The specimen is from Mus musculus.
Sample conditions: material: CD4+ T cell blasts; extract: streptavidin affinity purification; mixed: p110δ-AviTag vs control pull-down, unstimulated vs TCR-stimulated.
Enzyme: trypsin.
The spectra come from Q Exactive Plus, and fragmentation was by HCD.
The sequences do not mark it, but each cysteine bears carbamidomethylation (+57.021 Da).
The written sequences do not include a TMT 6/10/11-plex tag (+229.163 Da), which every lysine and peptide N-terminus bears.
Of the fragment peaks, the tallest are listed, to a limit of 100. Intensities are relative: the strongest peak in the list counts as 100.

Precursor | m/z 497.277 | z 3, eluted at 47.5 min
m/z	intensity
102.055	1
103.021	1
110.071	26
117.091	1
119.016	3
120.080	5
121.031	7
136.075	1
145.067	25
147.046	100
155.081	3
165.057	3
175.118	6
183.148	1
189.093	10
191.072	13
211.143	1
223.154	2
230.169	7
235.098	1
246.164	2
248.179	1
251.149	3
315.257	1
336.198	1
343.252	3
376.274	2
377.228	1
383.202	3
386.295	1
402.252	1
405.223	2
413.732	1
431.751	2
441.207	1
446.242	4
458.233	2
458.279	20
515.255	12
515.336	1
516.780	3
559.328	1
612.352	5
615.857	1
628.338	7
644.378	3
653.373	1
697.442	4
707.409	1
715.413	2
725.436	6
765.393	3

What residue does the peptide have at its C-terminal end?
R (arginine).

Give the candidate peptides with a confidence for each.
LDPGLHLGPGER
Estimated probability: 90%
Alternatives: none in contention

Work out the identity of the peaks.
102.055: E immonium, 110.071: H immonium, 175.118: y1, 230.169: whole tag, 315.257: a1, 343.252: b1, 383.202: y7++, 405.223: internal PGLH, 431.751: b6++, 441.207: y4-NH3, 458.233: y4, 458.279: b2, 515.255: y5, 516.780: y10++, 612.352: b4, 628.338: y6, 697.442: a5, 725.436: b5, 765.393: y7

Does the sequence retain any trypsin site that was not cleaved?
No missed sites.

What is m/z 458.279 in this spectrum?
The m/z 458.279 peak is b2, meaning the first 2 residues (LD), charge 1+.

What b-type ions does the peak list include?
b1, b2, b4, b5 and b6.

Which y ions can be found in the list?
y1, y4, y5, y6, y7 and y10.